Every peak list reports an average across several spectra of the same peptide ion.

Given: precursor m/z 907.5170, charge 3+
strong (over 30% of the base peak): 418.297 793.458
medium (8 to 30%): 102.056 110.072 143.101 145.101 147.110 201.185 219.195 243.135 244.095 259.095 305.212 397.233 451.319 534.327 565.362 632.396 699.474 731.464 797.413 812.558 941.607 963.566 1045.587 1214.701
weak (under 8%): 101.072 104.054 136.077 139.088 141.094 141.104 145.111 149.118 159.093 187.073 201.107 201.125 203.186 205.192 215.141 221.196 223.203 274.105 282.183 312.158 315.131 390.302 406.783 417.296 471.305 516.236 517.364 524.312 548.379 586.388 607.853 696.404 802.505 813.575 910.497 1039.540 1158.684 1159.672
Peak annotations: 102.056 is Imm-E; 104.054 is Imm-M; 187.073 is int(GE); 215.141 is int(TI); 243.135 is int(IE); 274.105 is int(ESG); 282.183 is int(PAL); 305.212 is tag ion; 390.302 is a1; 397.233 is y4++; 418.297 is b1; 451.319 is y1; 524.312 is int(PALIE); 565.362 is y2; 586.388 is b3; 696.404 is y3; 699.474 is b4; 793.458 is y4; 812.558 is b5; 813.575 is b5 13C; 941.607 is b6; 963.566 is y6; 1159.672 is y8-H2O; 1214.701 is b9
First choice: (itraq8)-IPALIESGELESTIGLPMNK(itraq8) (confidence 99%)
Mods: an iTRAQ 8-plex tag on the N-terminus and an iTRAQ 8-plex tag on K20
Taxon: Escherichia coli

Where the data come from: The sample material stems from Escherichia coli. Fragmented using HCD.